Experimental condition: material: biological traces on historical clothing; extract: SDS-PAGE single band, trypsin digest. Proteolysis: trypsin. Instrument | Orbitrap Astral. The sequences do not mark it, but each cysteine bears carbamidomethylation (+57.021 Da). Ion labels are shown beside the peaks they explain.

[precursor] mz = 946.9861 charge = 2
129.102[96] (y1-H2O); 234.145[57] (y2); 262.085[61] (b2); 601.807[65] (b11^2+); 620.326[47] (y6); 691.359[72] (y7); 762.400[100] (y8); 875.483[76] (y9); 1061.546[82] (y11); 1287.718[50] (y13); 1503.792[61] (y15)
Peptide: M[Oxidation]NKSELIDAIAASADISK, very strong, 99%
Elemental formula: C79H137N21O30S | Theoretical neutral mass: 1891.9561 Da | Error: +0.8 ppm | Bonds covered: 9 of 17 | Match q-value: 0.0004 | Neutral mass: 1891.958 Da